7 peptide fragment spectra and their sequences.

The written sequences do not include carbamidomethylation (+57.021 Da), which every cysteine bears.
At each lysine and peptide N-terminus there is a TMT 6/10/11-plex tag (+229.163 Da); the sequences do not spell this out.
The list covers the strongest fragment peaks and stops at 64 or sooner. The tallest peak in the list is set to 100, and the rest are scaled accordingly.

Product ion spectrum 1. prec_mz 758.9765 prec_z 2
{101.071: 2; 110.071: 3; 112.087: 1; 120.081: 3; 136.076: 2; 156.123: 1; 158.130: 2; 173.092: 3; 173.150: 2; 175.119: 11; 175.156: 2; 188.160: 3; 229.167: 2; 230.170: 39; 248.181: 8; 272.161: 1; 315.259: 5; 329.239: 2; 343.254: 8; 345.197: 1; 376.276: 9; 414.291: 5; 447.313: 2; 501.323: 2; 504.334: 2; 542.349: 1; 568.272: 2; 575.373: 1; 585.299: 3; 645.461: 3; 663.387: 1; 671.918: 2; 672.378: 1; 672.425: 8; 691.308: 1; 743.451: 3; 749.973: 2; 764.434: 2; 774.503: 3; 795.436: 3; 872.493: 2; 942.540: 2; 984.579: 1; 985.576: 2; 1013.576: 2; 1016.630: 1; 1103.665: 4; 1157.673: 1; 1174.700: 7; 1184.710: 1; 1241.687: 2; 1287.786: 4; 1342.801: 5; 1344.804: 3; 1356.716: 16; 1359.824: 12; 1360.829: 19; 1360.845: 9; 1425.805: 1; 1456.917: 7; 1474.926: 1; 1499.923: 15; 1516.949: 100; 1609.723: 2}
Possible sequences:
1) LASLEELKR | 0.99
Matched intensity: 53%; Organism: Homo sapiens; Neutral mass: 1515.938 Da; Order not fixed by the main ion series: L4-E5
Assignments:
{101.071: 2 (none); 110.071: 3 (none); 112.087: 1 (imm R-NH3); 120.081: 3 (none); 136.076: 2 (none); 156.123: 1 (none); 158.130: 2 (none); 173.092: 3 (none); 173.150: 2 (none); 175.119: 11 (y1); 175.156: 2 (none); 188.160: 3 (none); 229.167: 2 (none); 230.170: 39 (tag ion); 248.181: 8 (none); 272.161: 1 (none); 315.259: 5 (a1); 329.239: 2 (none); 343.254: 8 (b1); 345.197: 1 (none); 376.276: 9 (none); 414.291: 5 (b2); 447.313: 2 (none); 501.323: 2 (b3); 504.334: 2 (none); 542.349: 1 (none); 568.272: 2 (none); 575.373: 1 (none); 585.299: 3 (none); 645.461: 3 (y3); 663.387: 1 (none); 671.918: 2 (b8(2+)); 672.378: 1 (none); 672.425: 8 (none); 691.308: 1 (none); 743.451: 3 (b5); 749.973: 2 (parent-H2O(2+)); 764.434: 2 (none); 774.503: 3 (y4); 795.436: 3 (none); 872.493: 2 (b6); 942.540: 2 (none); 984.579: 1 (none); 985.576: 2 (b7); 1013.576: 2 (none); 1016.630: 1 (y6); 1103.665: 4 (y7); 1157.673: 1 (y8-NH3); 1174.700: 7 (y8); 1184.710: 1 (none); 1241.687: 2 (none); 1287.786: 4 (none); 1342.801: 5 (none); 1344.804: 3 (none); 1356.716: 16 (none); 1359.824: 12 (none); 1360.829: 19 (none); 1360.845: 9 (none); 1425.805: 1 (none); 1456.917: 7 (none); 1474.926: 1 (none); 1499.923: 15 (none); 1516.949: 100 (parent); 1609.723: 2 (none)}

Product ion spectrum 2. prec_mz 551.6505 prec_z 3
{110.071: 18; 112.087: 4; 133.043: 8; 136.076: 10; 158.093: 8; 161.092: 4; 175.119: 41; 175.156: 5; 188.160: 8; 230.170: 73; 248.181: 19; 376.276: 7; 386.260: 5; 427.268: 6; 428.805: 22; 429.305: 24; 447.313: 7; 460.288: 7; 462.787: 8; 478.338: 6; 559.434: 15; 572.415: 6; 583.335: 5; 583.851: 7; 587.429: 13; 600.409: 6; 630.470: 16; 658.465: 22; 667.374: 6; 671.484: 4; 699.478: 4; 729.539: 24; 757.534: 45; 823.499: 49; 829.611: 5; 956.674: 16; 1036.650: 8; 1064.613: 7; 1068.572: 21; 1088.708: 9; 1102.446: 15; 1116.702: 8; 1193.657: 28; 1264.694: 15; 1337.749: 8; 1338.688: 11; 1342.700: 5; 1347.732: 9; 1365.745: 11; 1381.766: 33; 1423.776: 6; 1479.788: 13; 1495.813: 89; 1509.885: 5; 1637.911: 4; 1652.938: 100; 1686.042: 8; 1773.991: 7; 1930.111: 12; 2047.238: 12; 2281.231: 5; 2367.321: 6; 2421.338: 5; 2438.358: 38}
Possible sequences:
1) GKFSEGEATLR | 0.90
Matched intensity: 30%; Organism: Homo sapiens; Neutral mass: 1651.930 Da; Order not fixed by the main ion series: G1-G6
Assignments:
{110.071: 18 (none); 112.087: 4 (imm R-NH3); 133.043: 8 (none); 136.076: 10 (none); 158.093: 8 (y1-NH3); 161.092: 4 (none); 175.119: 41 (y1); 175.156: 5 (none); 188.160: 8 (none); 230.170: 73 (tag ion); 248.181: 19 (none); 376.276: 7 (none); 386.260: 5 (none); 427.268: 6 (none); 428.805: 22 (none); 429.305: 24 (none); 447.313: 7 (none); 460.288: 7 (y4); 462.787: 8 (none); 478.338: 6 (none); 559.434: 15 (none); 572.415: 6 (none); 583.335: 5 (none); 583.851: 7 (none); 587.429: 13 (none); 600.409: 6 (none); 630.470: 16 (none); 658.465: 22 (none); 667.374: 6 (none); 671.484: 4 (none); 699.478: 4 (none); 729.539: 24 (none); 757.534: 45 (none); 823.499: 49 (none); 829.611: 5 (none); 956.674: 16 (none); 1036.650: 8 (none); 1064.613: 7 (b6); 1068.572: 21 (none); 1088.708: 9 (none); 1102.446: 15 (none); 1116.702: 8 (none); 1193.657: 28 (b7); 1264.694: 15 (b8); 1337.749: 8 (a9); 1338.688: 11 (none); 1342.700: 5 (none); 1347.732: 9 (b9-H2O); 1365.745: 11 (b9); 1381.766: 33 (none); 1423.776: 6 (none); 1479.788: 13 (none); 1495.813: 89 (none); 1509.885: 5 (none); 1637.911: 4 (none); 1652.938: 100 (parent); 1686.042: 8 (none); 1773.991: 7 (none); 1930.111: 12 (none); 2047.238: 12 (none); 2281.231: 5 (none); 2367.321: 6 (none); 2421.338: 5 (none); 2438.358: 38 (none)}

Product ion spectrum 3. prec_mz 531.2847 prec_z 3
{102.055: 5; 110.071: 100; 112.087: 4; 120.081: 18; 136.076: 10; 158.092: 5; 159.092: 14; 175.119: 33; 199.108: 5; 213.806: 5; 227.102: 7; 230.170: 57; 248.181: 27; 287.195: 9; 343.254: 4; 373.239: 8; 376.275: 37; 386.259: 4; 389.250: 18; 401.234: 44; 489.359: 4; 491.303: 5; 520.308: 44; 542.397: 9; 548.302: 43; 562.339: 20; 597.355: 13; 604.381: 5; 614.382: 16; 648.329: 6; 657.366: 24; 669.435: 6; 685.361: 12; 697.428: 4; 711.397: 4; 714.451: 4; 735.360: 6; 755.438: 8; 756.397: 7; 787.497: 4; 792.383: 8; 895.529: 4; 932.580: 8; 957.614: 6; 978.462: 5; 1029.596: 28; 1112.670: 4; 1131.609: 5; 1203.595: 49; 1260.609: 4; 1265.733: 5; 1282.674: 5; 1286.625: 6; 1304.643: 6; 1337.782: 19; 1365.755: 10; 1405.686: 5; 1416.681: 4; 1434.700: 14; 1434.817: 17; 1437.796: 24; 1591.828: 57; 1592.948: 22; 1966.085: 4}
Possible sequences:
1) IRDWGSGSDTLR | 0.99
Matched intensity: 31%; Organism: Homo sapiens; Neutral mass: 1590.832 Da; Order not fixed by the main ion series: R2-D3, G7-D9
Assignments:
{102.055: 5 (none); 110.071: 100 (none); 112.087: 4 (imm R-NH3); 120.081: 18 (none); 136.076: 10 (none); 158.092: 5 (y1-NH3); 159.092: 14 (imm W); 175.119: 33 (y1); 199.108: 5 (none); 213.806: 5 (none); 227.102: 7 (none); 230.170: 57 (tag ion); 248.181: 27 (none); 287.195: 9 (none); 343.254: 4 (b1); 373.239: 8 (none); 376.275: 37 (none); 386.259: 4 (none); 389.250: 18 (y3); 401.234: 44 (none); 489.359: 4 (none); 491.303: 5 (none); 520.308: 44 (none); 542.397: 9 (none); 548.302: 43 (none); 562.339: 20 (none); 597.355: 13 (b3-NH3); 604.381: 5 (none); 614.382: 16 (b3); 648.329: 6 (y6); 657.366: 24 (none); 669.435: 6 (none); 685.361: 12 (none); 697.428: 4 (none); 711.397: 4 (none); 714.451: 4 (none); 735.360: 6 (y7); 755.438: 8 (none); 756.397: 7 (none); 787.497: 4 (none); 792.383: 8 (y8); 895.529: 4 (none); 932.580: 8 (none); 957.614: 6 (none); 978.462: 5 (y9); 1029.596: 28 (none); 1112.670: 4 (none); 1131.609: 5 (none); 1203.595: 49 (b9); 1260.609: 4 (none); 1265.733: 5 (none); 1282.674: 5 (none); 1286.625: 6 (b10-H2O); 1304.643: 6 (b10); 1337.782: 19 (none); 1365.755: 10 (none); 1405.686: 5 (none); 1416.681: 4 (none); 1434.700: 14 (none); 1434.817: 17 (none); 1437.796: 24 (none); 1591.828: 57 (parent); 1592.948: 22 (none); 1966.085: 4 (none)}

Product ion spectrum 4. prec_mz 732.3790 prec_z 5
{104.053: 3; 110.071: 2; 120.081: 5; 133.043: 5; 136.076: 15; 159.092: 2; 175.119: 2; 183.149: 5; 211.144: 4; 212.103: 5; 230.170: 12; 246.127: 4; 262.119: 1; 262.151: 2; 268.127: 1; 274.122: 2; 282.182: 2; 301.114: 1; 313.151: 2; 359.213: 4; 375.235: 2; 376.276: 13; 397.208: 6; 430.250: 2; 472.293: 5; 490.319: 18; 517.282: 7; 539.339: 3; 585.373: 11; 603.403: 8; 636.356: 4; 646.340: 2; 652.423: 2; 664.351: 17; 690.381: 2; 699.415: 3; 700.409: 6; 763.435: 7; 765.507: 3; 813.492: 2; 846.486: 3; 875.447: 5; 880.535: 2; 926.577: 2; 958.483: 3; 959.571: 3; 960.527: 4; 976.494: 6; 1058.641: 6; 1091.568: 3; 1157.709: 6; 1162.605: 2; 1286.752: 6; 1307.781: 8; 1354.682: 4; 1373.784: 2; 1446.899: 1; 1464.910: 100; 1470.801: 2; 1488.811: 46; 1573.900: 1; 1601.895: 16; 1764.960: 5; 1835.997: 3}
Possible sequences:
1) AESFPNTPLADLGQDVICSHTEGLICLNK | 0.90
Matched intensity: 30%; Organism: Homo sapiens; Neutral mass: 3656.859 Da; Order not fixed by the main ion series: A1-E2, P5-N6, P8-I25
Assignments:
{104.053: 3 (none); 110.071: 2 (imm H); 120.081: 5 (imm F); 133.043: 5 (imm C(cam)); 136.076: 15 (none); 159.092: 2 (none); 175.119: 2 (none); 183.149: 5 (none); 211.144: 4 (none); 212.103: 5 (none); 230.170: 12 (tag ion); 246.127: 4 (none); 262.119: 1 (none); 262.151: 2 (none); 268.127: 1 (none); 274.122: 2 (none); 282.182: 2 (internal-PLA); 301.114: 1 (internal-GQD); 313.151: 2 (internal-PNT); 359.213: 4 (none); 375.235: 2 (none); 376.276: 13 (y1); 397.208: 6 (internal-PLAD); 430.250: 2 (b2); 472.293: 5 (none); 490.319: 18 (y2); 517.282: 7 (b3); 539.339: 3 (none); 585.373: 11 (none); 603.403: 8 (y3); 636.356: 4 (a4); 646.340: 2 (b4-H2O); 652.423: 2 (none); 664.351: 17 (b4); 690.381: 2 (none); 699.415: 3 (none); 700.409: 6 (none); 763.435: 7 (y4); 765.507: 3 (none); 813.492: 2 (none); 846.486: 3 (none); 875.447: 5 (b6); 880.535: 2 (none); 926.577: 2 (none); 958.483: 3 (b7-H2O); 959.571: 3 (none); 960.527: 4 (none); 976.494: 6 (b7); 1058.641: 6 (none); 1091.568: 3 (none); 1157.709: 6 (none); 1162.605: 2 (none); 1286.752: 6 (none); 1307.781: 8 (none); 1354.682: 4 (b11-H2O); 1373.784: 2 (none); 1446.899: 1 (none); 1464.910: 100 (none); 1470.801: 2 (none); 1488.811: 46 (none); 1573.900: 1 (none); 1601.895: 16 (none); 1764.960: 5 (none); 1835.997: 3 (none)}

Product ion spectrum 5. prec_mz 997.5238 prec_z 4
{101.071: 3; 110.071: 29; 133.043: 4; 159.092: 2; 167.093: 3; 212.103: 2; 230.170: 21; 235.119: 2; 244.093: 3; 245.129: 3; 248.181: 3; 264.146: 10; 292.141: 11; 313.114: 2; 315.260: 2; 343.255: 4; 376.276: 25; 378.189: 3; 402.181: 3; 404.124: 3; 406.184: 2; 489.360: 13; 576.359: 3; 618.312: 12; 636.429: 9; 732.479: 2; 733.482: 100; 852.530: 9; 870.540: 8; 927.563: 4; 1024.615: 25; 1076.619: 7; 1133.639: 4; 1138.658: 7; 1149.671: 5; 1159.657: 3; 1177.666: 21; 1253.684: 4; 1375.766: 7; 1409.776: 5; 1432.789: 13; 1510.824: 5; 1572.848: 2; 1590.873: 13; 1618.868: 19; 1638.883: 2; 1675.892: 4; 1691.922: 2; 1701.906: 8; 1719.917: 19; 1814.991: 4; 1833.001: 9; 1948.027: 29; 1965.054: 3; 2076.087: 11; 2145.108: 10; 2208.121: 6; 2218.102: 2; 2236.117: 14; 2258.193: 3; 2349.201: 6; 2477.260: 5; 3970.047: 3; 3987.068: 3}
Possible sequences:
1) LCDKTTPTGWTLDQCIQTGVDNPGHPFIK | 0.99
Matched intensity: 89%; Organism: Homo sapiens; Neutral mass: 3986.066 Da; Order not fixed by the main ion series: C2-D3, K4-T5, P7-T8, G19-V20
Assignments:
{101.071: 3 (imm Q); 110.071: 29 (imm H); 133.043: 4 (imm C(cam)); 159.092: 2 (imm W); 167.093: 3 (none); 212.103: 2 (internal-NP); 230.170: 21 (tag ion); 235.119: 2 (internal-HP); 244.093: 3 (internal-DQ); 245.129: 3 (internal-PF); 248.181: 3 (none); 264.146: 10 (none); 292.141: 11 (internal-PGH); 313.114: 2 (none); 315.260: 2 (a1); 343.255: 4 (b1); 376.276: 25 (y1); 378.189: 3 (none); 402.181: 3 (internal-QCI); 404.124: 3 (internal-DQC); 406.184: 2 (internal-NPGH); 489.360: 13 (y2); 576.359: 3 (none); 618.312: 12 (b3); 636.429: 9 (y3); 732.479: 2 (none); 733.482: 100 (y4); 852.530: 9 (none); 870.540: 8 (y5); 927.563: 4 (y6); 1024.615: 25 (y7); 1076.619: 7 (b5); 1133.639: 4 (none); 1138.658: 7 (y8); 1149.671: 5 (a6); 1159.657: 3 (b6-H2O); 1177.666: 21 (b6); 1253.684: 4 (y9); 1375.766: 7 (b8); 1409.776: 5 (y11); 1432.789: 13 (b9); 1510.824: 5 (y12); 1572.848: 2 (none); 1590.873: 13 (a10); 1618.868: 19 (b10); 1638.883: 2 (y13); 1675.892: 4 (none); 1691.922: 2 (a11); 1701.906: 8 (b11-H2O); 1719.917: 19 (b11); 1814.991: 4 (b12-H2O); 1833.001: 9 (b12); 1948.027: 29 (b13); 1965.054: 3 (none); 2076.087: 11 (b14); 2145.108: 10 (none); 2208.121: 6 (a15); 2218.102: 2 (b15-H2O); 2236.117: 14 (b15); 2258.193: 3 (none); 2349.201: 6 (b16); 2477.260: 5 (b17); 3970.047: 3 (none); 3987.068: 3 (parent)}

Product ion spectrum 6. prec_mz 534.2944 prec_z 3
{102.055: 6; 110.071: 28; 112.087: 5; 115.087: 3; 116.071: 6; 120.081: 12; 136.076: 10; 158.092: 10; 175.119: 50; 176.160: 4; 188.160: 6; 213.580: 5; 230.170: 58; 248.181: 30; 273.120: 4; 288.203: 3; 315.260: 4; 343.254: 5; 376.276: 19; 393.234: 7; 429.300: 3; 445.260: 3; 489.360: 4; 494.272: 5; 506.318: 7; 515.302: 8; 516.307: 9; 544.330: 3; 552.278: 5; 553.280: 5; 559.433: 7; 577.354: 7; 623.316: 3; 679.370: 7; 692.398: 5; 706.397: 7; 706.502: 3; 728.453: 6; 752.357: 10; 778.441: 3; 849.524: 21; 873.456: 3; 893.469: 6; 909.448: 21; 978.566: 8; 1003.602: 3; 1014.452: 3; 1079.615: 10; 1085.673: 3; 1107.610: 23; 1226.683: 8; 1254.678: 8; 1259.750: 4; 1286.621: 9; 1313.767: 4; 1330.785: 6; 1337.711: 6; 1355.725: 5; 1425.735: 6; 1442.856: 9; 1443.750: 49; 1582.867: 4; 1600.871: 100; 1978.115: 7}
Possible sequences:
1) KFDEEFTAR | 0.99
Matched intensity: 51%; Organism: Homo sapiens; Neutral mass: 1599.861 Da; Order not fixed by the main ion series: F2-D3
Assignments:
{102.055: 6 (imm E); 110.071: 28 (none); 112.087: 5 (imm R-NH3); 115.087: 3 (none); 116.071: 6 (none); 120.081: 12 (imm F); 136.076: 10 (none); 158.092: 10 (y1-NH3); 175.119: 50 (y1); 176.160: 4 (none); 188.160: 6 (none); 213.580: 5 (none); 230.170: 58 (tag ion); 248.181: 30 (none); 273.120: 4 (none); 288.203: 3 (none); 315.260: 4 (none); 343.254: 5 (none); 376.276: 19 (none); 393.234: 7 (none); 429.300: 3 (none); 445.260: 3 (none); 489.360: 4 (none); 494.272: 5 (y4); 506.318: 7 (none); 515.302: 8 (none); 516.307: 9 (none); 544.330: 3 (none); 552.278: 5 (none); 553.280: 5 (none); 559.433: 7 (a1); 577.354: 7 (none); 623.316: 3 (y5); 679.370: 7 (none); 692.398: 5 (none); 706.397: 7 (none); 706.502: 3 (a2); 728.453: 6 (none); 752.357: 10 (y6); 778.441: 3 (none); 849.524: 21 (b3); 873.456: 3 (none); 893.469: 6 (none); 909.448: 21 (none); 978.566: 8 (b4); 1003.602: 3 (none); 1014.452: 3 (y8); 1079.615: 10 (a5); 1085.673: 3 (none); 1107.610: 23 (b5); 1226.683: 8 (a6); 1254.678: 8 (b6); 1259.750: 4 (none); 1286.621: 9 (none); 1313.767: 4 (none); 1330.785: 6 (none); 1337.711: 6 (b7-H2O); 1355.725: 5 (b7); 1425.735: 6 (none); 1442.856: 9 (none); 1443.750: 49 (none); 1582.867: 4 (none); 1600.871: 100 (parent); 1978.115: 7 (none)}

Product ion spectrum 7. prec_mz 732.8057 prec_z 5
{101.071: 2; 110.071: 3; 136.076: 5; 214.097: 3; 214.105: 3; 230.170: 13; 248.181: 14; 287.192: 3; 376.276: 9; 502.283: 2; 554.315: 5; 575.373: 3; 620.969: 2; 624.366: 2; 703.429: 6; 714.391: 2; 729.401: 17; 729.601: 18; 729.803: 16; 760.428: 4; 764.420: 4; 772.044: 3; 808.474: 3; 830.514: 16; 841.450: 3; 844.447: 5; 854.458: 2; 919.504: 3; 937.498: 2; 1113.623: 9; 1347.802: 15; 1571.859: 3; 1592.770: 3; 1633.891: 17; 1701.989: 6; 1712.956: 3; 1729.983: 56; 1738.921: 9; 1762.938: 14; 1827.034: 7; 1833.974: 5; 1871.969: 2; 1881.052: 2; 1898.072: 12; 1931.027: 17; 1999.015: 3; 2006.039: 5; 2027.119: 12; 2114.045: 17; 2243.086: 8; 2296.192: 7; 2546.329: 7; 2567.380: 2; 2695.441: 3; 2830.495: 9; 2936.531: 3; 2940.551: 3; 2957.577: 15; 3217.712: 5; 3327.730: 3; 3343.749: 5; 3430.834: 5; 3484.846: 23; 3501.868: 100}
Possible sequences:
1) GKADAGKEGNNPAENGDAKTDQAQK | 0.99
Matched intensity: 53%; Organism: Homo sapiens; Neutral mass: 3658.992 Da; Order not fixed by the main ion series: K2-D4, A5-N10, G16-D17, A18-K19, T20-D21, A23-Q24
Assignments:
{101.071: 2 (imm Q); 110.071: 3 (none); 136.076: 5 (none); 214.097: 3 (none); 214.105: 3 (none); 230.170: 13 (tag ion); 248.181: 14 (none); 287.192: 3 (b1); 376.276: 9 (y1); 502.283: 2 (none); 554.315: 5 (none); 575.373: 3 (y3); 620.969: 2 (none); 624.366: 2 (none); 703.429: 6 (y4); 714.391: 2 (b15(3+)); 729.401: 17 (parent-NH3(5+)); 729.601: 18 (parent-NH3(5+)+i); 729.803: 16 (parent-NH3(5+)+2i); 760.428: 4 (y10(2+)); 764.420: 4 (none); 772.044: 3 (none); 808.474: 3 (b10(2+)); 830.514: 16 (b4); 841.450: 3 (none); 844.447: 5 (none); 854.458: 2 (none); 919.504: 3 (y6); 937.498: 2 (none); 1113.623: 9 (none); 1347.802: 15 (y8); 1571.859: 3 (none); 1592.770: 3 (none); 1633.891: 17 (y11); 1701.989: 6 (a11); 1712.956: 3 (b11-NH3); 1729.983: 56 (b11); 1738.921: 9 (none); 1762.938: 14 (y12); 1827.034: 7 (b12); 1833.974: 5 (y13); 1871.969: 2 (none); 1881.052: 2 (b13-NH3); 1898.072: 12 (b13); 1931.027: 17 (y14); 1999.015: 3 (none); 2006.039: 5 (none); 2027.119: 12 (b14); 2114.045: 17 (none); 2243.086: 8 (none); 2296.192: 7 (b17-NH3); 2546.329: 7 (none); 2567.380: 2 (none); 2695.441: 3 (none); 2830.495: 9 (y21); 2936.531: 3 (none); 2940.551: 3 (b21-NH3); 2957.577: 15 (b21); 3217.712: 5 (none); 3327.730: 3 (none); 3343.749: 5 (none); 3430.834: 5 (none); 3484.846: 23 (none); 3501.868: 100 (none)}

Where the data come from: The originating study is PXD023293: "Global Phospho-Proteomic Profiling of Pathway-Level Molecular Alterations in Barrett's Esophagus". Sample organism: Homo sapiens. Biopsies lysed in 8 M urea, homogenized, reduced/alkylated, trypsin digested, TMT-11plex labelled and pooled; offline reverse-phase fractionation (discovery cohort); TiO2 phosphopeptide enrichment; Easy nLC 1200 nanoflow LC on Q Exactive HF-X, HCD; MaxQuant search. Protein cleavage by trypsin. What were the spectra measured on? Q Exactive HF-X. Fragment m/z values are singly charged equivalents where a charge could be assigned, and as recorded otherwise.